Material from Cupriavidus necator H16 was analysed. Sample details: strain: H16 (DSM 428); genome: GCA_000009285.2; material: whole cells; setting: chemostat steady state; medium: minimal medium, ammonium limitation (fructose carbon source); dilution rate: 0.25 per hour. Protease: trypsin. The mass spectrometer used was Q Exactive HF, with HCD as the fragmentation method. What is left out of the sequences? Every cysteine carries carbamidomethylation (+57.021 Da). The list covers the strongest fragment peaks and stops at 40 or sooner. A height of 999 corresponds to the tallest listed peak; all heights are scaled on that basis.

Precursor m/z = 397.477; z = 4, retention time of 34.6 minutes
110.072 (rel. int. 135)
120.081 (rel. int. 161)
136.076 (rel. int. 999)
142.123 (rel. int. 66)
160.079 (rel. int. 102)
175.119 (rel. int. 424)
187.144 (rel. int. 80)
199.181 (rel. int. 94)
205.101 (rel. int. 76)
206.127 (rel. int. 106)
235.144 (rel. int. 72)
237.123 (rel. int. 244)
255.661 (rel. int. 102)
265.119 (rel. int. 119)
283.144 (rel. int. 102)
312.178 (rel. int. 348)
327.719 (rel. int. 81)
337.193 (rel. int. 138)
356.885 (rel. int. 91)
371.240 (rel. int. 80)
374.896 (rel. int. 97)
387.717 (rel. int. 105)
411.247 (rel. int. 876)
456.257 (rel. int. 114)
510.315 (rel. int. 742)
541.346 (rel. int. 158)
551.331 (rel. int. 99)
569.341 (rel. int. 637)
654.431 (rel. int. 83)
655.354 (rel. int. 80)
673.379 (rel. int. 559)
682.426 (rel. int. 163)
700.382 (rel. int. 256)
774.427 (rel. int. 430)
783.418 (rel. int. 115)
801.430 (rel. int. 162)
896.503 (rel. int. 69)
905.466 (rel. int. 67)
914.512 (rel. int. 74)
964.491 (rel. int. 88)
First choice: LTRPTLMTYVVHR
Certainty: 99%
Competing matches: none
PTMs: none | Elemental formula: C71H119N21O18S | Calculated monoisotopic mass: 1585.8763 Da | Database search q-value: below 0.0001 | Source protein: Quinone oxidoreductase (H16_A0933, Q0KD42) | Position in protein: 260-272 | Taxon: Cupriavidus necator | Residues whose order the peaks leave open: L1-R3, P4-T5
Peak assignments: Imm-Y 136.076; y(3) 411.247; y(4) 510.315; b(5) 569.341; y(5) 673.379; y(6) 774.427; y(1) 175.119; y(2) 312.178; int. TY-CO 237.123; b(6) 682.426; a(5) 541.346; y(5)^2 337.193; Imm-H 110.072; int. TY 265.119; int. TRPT 456.257; y(3)^2 206.127; y(6)^2 387.717; y(4)^2 255.661; b(5)-H2O 551.331; a(6) 654.431; a(2) 187.144; b(3) 371.240; b(8) 914.512; b(8)-H2O 896.503; y(7) 905.466